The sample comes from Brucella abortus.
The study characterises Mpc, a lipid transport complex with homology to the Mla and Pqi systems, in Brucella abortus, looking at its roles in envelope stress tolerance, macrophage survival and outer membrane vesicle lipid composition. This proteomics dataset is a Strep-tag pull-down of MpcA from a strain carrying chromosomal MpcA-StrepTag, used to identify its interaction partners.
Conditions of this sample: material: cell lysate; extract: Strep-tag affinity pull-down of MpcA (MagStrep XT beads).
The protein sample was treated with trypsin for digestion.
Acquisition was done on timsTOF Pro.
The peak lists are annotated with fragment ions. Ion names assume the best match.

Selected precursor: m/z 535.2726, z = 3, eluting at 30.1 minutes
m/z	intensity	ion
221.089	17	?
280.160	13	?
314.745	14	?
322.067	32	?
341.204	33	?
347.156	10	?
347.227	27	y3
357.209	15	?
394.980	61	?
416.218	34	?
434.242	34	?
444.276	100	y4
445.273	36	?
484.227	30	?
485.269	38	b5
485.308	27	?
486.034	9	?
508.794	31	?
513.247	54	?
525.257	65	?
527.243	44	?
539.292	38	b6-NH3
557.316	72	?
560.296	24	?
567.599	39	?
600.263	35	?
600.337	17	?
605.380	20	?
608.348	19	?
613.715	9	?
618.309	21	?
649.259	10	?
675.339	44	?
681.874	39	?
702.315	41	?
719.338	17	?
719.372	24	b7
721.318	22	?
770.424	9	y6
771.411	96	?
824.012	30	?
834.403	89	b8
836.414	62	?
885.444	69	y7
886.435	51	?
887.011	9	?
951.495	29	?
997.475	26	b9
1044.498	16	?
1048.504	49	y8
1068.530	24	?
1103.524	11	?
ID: KAADVAYDYYPSLK - confident, 99%
Elemental formula: C75H110N16O23 | Error: +1.9 ppm | Intensity explained: 26% | Source protein: D-isomer specific 2-hydroxyacid dehydrogenase family protein (BruAb2_0251, Q579J7) | Location: 178-191 | Stretches of unproven order: K1-V5, S12-K14